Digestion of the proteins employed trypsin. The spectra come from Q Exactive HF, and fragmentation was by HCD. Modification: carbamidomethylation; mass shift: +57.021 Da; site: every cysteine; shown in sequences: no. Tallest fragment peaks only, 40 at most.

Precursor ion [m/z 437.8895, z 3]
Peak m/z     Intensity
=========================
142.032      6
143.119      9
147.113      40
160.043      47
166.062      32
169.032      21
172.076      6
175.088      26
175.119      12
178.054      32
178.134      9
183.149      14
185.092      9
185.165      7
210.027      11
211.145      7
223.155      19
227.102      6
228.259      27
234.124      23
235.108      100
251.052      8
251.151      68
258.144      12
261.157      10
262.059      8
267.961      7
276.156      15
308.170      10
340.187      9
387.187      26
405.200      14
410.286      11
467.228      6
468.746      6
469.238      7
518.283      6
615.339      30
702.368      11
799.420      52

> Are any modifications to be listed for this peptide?
No, none.

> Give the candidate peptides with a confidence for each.
1) DFLHPSPIEEK 99%

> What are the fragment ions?
ion	m/z
a2	235.108
LH internal	251.151
y7	799.420
y1	147.113
y5	615.339
y3-H2O	387.187
LH-CO internal	223.155
y2	276.156
PI-CO internal	183.149
y3	405.200
y2-H2O	258.144
y6	702.368
y5^2	308.170
PS internal	185.092
PIE internal	340.187
PI internal	211.145
y8^2	468.746
y4	518.283

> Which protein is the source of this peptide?
40S ribosomal protein S27 (LOC112467030, A0A6J1R878, Temnothorax curvispinosus), residues 6 to 16.

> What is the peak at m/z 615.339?
m/z 615.339 is y5: the last 5 residues (PIEEK), charge 1+.

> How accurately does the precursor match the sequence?
From the calculated m/z, 437.8908, an error of -3.0 ppm follows.

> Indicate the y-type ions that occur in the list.
y1, y2, y3, y4, y5, y6, y7 and y8.